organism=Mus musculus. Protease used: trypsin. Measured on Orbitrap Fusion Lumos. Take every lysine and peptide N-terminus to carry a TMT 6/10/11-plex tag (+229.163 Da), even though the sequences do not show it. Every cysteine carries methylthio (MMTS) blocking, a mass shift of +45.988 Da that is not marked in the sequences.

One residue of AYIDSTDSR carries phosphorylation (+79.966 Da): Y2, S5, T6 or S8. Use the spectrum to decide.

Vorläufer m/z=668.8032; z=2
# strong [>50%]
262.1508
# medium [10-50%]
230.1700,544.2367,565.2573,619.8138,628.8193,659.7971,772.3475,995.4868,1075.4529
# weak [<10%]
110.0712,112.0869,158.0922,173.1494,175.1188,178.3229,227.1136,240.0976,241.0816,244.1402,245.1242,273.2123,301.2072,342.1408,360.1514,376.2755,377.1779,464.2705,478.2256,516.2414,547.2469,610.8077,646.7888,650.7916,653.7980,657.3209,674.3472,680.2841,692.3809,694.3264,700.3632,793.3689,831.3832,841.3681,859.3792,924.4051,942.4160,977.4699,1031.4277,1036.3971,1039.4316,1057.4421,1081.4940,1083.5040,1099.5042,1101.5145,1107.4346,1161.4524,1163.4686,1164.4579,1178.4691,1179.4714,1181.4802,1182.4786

The modification is assigned to Y2: AY(ph)IDSTDSR. ion(s): b2 at 544.2367, y5 at 565.2573 and b4 at 772.3475 | fits: Y2 | does not fit: S5. What is seen for b2 at 544.2367, y5 at 565.2573 and b4 at 772.3475 fits Y2 and does not fit T6. The observation of y2 at 262.1508, b4 at 772.3475 and b7 at 1075.4529 is consistent with Y2 and inconsistent with S8.

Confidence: 99%
Peak labels:
112.09,immonium R-NH3
158.09,y1-NH3
175.12,y1
230.17,tag ion
244.14,y2-H2O
245.12,y2-NH3
262.15,y2
273.21,a1
301.21,b1
360.15,y3-NH3
377.18,y3
478.23,y4
516.24,a2
544.24,b2
547.25,y5-H2O
565.26,y5
619.81,precursor-H3PO4++
657.32,b3
659.80,precursor-H2O++
680.28,y6
772.35,b4
793.37,y7
831.38,a5
841.37,b5-H2O
859.38,b5
942.42,b6-H2O
1036.40,y8
1057.44,b7-H2O
1075.45,b7